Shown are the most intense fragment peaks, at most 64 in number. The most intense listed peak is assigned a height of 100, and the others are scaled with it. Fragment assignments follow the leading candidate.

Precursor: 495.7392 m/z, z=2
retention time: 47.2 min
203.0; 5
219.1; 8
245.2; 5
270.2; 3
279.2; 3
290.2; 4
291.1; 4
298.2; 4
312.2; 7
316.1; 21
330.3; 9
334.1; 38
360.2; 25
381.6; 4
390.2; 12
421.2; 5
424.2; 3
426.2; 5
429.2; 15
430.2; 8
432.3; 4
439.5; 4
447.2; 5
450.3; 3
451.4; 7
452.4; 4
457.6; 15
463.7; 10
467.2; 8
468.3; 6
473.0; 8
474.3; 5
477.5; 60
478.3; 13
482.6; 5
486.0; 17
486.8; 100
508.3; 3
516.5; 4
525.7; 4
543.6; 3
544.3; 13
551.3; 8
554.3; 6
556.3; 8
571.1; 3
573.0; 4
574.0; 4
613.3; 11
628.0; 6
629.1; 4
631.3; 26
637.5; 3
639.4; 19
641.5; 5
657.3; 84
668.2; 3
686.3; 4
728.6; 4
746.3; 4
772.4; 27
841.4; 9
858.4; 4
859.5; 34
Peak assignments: 486.8: parent-18(2+), 657.3: b6, 334.1: y3, 859.5: y8, 772.4: b7, 631.3: y6, 360.2: b3, 316.1: y3-18, 639.4: b6-18, 429.2: y4-18 or a4, 544.3: b5, 613.3: y6-18, 841.4: b8-18 or y8-18, 219.1: y2, 245.2: b2, 447.2: y4, 746.3: y7
Sequence: MLDPSIDSL
Probability correct: 99%
Close rivals: none
Molecular formula: C42H71N9O16S | Explained intensity: 58% | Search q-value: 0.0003 | Protein match: DNA-directed RNA polymerase subunit omega (rpoZ, O35011) | Precursor neutral mass: 989.464 Da | Peptide ends: one end was not made by the enzyme | Residues the ladder does not order: P4-S5, S8-L9

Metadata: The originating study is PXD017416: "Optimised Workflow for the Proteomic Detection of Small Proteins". The sample originates from Bacillus subtilis subsp. subtilis str. 168. The sample: strain: 168 trp+; material: cells (intracellular proteins); extract: Arg-C digest; method: LTQ Orbitrap Elite, CID. Fragmentation technique: CID. MS2 resolution: low (0.5 m/z tolerance).